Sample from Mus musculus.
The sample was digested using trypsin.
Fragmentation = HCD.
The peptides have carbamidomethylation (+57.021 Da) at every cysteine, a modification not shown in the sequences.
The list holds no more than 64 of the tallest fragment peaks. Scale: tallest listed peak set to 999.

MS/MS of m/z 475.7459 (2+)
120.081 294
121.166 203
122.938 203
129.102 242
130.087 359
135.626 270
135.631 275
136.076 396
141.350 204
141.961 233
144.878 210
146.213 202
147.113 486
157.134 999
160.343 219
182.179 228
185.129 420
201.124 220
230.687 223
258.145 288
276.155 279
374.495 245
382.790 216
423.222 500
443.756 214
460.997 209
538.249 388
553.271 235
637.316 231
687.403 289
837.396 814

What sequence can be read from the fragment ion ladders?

Precursor neutral mass is 949.477 Da (m/z 475.7459, charge state 2+).

Starting from water plus a proton (19.018), the y series reads from the C-terminus:
y1 147.113: +128.095 = K
y2 276.155: +129.042 = E
y3 423.222: +147.067 = F
y4 538.249: +115.027 = D
y5 637.316: +99.067 = V
y7 837.396: +200.080 = maybe A + E; order not shown
From the final y ion to the full peptide (MH+): 113.09 = L/I

Partial sequence: L[200.080 Da]VDFEK. Any L could be I.

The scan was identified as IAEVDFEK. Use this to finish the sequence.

Gap 200.080 -> AE (200.080)
Its calculated mass is 949.476 Da, and the precursor gives 949.477.

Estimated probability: 99%
Labelled peaks: 120.081 imm F; 129.102 y1-18; 130.087 y1-17; 147.113 y1; 157.134 a2; 185.129 b2; 258.145 y2-18; 276.155 y2; 423.222 y3; 538.249 y4; 637.316 y5; 837.396 y7